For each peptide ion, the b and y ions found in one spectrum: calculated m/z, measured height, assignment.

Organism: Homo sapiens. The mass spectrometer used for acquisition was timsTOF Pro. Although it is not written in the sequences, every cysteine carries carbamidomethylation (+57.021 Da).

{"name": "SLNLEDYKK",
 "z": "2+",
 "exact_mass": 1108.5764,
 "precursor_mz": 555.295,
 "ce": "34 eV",
 "peak_list": {"428.25": [484, "b(4)+"],"438.27": [454, "y(3)+"],"557.29": [121, "b(5)+"],"682.34": [545, "y(5)+"],"795.42": [959, "y(6)+"],"909.47": [999, "y(7)+"]}}

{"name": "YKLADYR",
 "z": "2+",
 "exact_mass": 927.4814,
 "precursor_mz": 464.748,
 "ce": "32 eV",
 "peak_list": {"338.18": [695, "y(2)+"],"453.21": [345, "y(3)+"],"524.25": [526, "y(4)+"],"637.33": [999, "y(5)+"],"765.43": [742, "y(6)+"]}}

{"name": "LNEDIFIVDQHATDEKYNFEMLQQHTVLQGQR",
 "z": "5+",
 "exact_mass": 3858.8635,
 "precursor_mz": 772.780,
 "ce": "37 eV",
 "peak_list": {"469.76": [545, "y(8)++"],"472.20": [551, "b(4)+"],"732.36": [999, "b(6)+"],"801.46": [358, "y(7)+"],"1066.58": [488, "y(9)+"],"1125.06": [454, "y(18)++"],"1268.62": [511, "y(21)++"]}}

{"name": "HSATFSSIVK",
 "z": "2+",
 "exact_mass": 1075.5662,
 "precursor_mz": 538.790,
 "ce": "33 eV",
 "peak_list": {"359.27": [641, "y(3)+"],"533.33": [216, "y(5)+"],"544.25": [999, "b(5)+"],"631.28": [258, "b(6)+"],"718.32": [225, "b(7)+"],"781.45": [733, "y(7)+"],"831.40": [666, "b(8)+"],"852.48": [782, "y(8)+"],"939.51": [699, "y(9)+"]}}

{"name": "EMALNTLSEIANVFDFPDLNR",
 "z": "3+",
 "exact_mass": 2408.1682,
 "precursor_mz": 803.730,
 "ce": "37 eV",
 "peak_list": {"261.09": [351, "b(2)+"],"381.20": [290, "y(6)++"],"402.25": [285, "y(3)+"],"445.21": [130, "b(4)+"],"512.25": [391, "y(8)++"],"517.27": [147, "y(4)+"],"559.25": [196, "b(5)+"],"614.33": [999, "y(5)+"],"660.30": [224, "b(6)+"],"761.39": [632, "y(6)+"],"773.39": [383, "b(7)+"],"860.42": [118, "b(8)+"],"876.42": [342, "y(7)+"],"989.46": [265, "b(9)+"],"1023.49": [583, "y(8)+"],"1075.05": [440, "y(19)++"],"1102.54": [159, "b(10)+"],"1122.56": [342, "y(9)+"],"1173.58": [204, "b(11)+"],"1236.60": [208, "y(10)+"],"1287.62": [90, "b(12)+"],"1307.64": [339, "y(11)+"]}}

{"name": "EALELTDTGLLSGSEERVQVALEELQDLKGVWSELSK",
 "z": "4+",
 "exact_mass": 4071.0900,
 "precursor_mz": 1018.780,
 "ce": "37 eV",
 "peak_list": {"443.21": [848, "b(4)+"],"556.30": [424, "b(5)+"],"772.37": [999, "b(7)+"],"873.42": [358, "b(8)+"],"930.44": [85, "b(9)+"],"937.50": [679, "y(16)++"],"1015.01": [396, "b(19)++"],"1043.53": [547, "b(10)+"]}}

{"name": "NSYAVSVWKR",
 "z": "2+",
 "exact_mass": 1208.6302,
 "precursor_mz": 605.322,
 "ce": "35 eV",
 "peak_list": {"303.21": [591, "y(2)+"],"365.15": [795, "b(3)+"],"436.18": [217, "b(4)+"],"489.29": [598, "y(3)+"],"535.25": [401, "b(5)+"],"588.36": [591, "y(4)+"],"675.39": [306, "y(5)+"],"774.46": [523, "y(6)+"],"845.50": [999, "y(7)+"],"1008.56": [428, "y(8)+"]}}

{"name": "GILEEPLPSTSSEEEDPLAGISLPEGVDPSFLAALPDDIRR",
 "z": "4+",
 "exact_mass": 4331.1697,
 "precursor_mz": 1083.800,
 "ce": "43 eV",
 "peak_list": {"413.24": [307, "b(4)+"],"444.30": [116, "y(3)+"],"542.28": [444, "b(5)+"],"559.33": [261, "y(4)+"],"570.33": [245, "y(10)++"],"639.33": [186, "b(6)+"],"735.91": [366, "y(13)++"],"752.42": [579, "b(7)+"],"771.41": [178, "y(6)+"],"793.42": [178, "y(14)++"],"842.95": [170, "y(15)++"],"849.47": [232, "b(8)+"],"871.47": [299, "y(16)++"],"936.50": [232, "b(9)+"],"984.51": [999, "y(18)++"],"1037.55": [83, "b(10)+"],"1041.05": [272, "y(19)++"],"1084.57": [377, "y(20)++"],"1141.11": [194, "y(21)++"],"1169.62": [307, "y(22)++"],"1205.14": [159, "y(23)++"],"1310.21": [207, "y(25)++"]}}

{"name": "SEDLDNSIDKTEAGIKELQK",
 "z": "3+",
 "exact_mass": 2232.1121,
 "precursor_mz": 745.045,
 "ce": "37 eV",
 "peak_list": {"332.11": [467, "b(3)+"],"388.26": [432, "y(3)+"],"408.25": [471, "y(7)++"],"443.77": [912, "y(8)++"],"517.30": [52, "y(4)+"],"558.82": [532, "y(10)++"],"560.22": [432, "b(5)+"],"622.86": [724, "y(11)++"],"645.39": [345, "y(5)+"],"674.26": [275, "b(6)+"],"674.30": [380, "b(12)++"],"680.38": [493, "y(12)++"],"709.82": [484, "b(13)++"],"736.92": [305, "y(13)++"],"758.48": [423, "y(6)+"],"761.29": [284, "b(7)+"],"780.44": [471, "y(14)++"],"815.50": [279, "y(7)+"],"837.46": [397, "y(15)++"],"886.54": [205, "y(8)+"],"894.97": [380, "y(16)++"],"951.51": [999, "y(17)++"],"979.98": [371, "b(18)++"],"989.41": [240, "b(9)+"],"1009.03": [489, "y(18)++"],"1015.58": [44, "y(9)+"],"1044.01": [353, "b(19)++"],"1116.63": [275, "y(10)+"],"1347.59": [92, "b(12)+"],"1472.83": [209, "y(13)+"]}}

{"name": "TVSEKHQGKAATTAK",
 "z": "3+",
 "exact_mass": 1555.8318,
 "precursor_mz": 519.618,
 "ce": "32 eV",
 "peak_list": {"288.16": [541, "b(3)+"],"569.30": [506, "b(11)++"],"635.35": [999, "y(12)++"],"670.35": [590, "b(13)++"],"678.87": [652, "y(13)++"],"728.40": [798, "y(14)++"],"995.53": [62, "b(9)+"],"1012.55": [624, "y(10)+"]}}

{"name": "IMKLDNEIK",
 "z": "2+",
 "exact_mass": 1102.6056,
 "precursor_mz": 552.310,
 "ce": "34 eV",
 "peak_list": {"260.20": [999, "y(2)+"],"503.28": [370, "y(4)+"],"601.34": [540, "b(5)+"],"618.31": [620, "y(5)+"],"731.39": [508, "y(6)+"],"844.42": [653, "b(7)+"],"859.49": [806, "y(7)+"],"990.53": [161, "y(8)+"]}}

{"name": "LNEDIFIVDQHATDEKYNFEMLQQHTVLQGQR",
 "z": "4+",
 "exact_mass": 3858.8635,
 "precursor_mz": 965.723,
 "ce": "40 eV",
 "peak_list": {"357.18": [455, "b(3)+"],"472.20": [999, "b(4)+"],"585.29": [382, "b(5)+"],"698.35": [948, "b(12)++"],"700.41": [588, "y(6)+"],"914.96": [668, "y(15)++"],"1066.58": [81, "y(9)+"]}}

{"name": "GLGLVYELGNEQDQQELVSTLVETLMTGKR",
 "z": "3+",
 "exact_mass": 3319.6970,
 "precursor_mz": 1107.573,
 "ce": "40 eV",
 "peak_list": {"341.22": [552, "b(4)+"],"440.29": [589, "b(5)+"],"461.28": [619, "y(4)+"],"517.79": [485, "y(9)++"],"592.32": [552, "y(5)+"],"603.35": [850, "b(6)+"],"717.90": [775, "y(13)++"],"732.39": [738, "b(7)+"],"806.46": [686, "y(7)+"],"845.48": [626, "b(8)+"],"902.50": [365, "b(9)+"],"903.00": [731, "y(16)++"],"935.50": [388, "y(8)+"],"967.02": [350, "y(17)++"],"1034.57": [432, "y(9)+"],"1088.57": [768, "y(19)++"],"1145.58": [432, "b(11)+"],"1153.09": [209, "y(20)++"],"1210.11": [373, "y(21)++"],"1238.62": [999, "y(22)++"],"1295.16": [418, "y(23)++"],"1335.73": [328, "y(12)+"],"1359.68": [649, "y(24)++"]}}

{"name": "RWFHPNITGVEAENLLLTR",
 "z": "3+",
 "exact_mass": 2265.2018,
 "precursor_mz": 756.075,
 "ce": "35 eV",
 "peak_list": {"419.71": [999, "b(6)++"],"526.77": [759, "b(8)++"],"604.82": [822, "b(10)++"],"615.42": [639, "y(5)+"],"627.32": [500, "b(4)+"],"729.46": [474, "y(6)+"],"820.45": [645, "y(15)++"],"838.41": [417, "b(6)+"],"882.94": [500, "b(15)++"],"996.03": [531, "b(17)++"],"1058.58": [360, "y(9)+"],"1315.72": [398, "y(12)+"]}}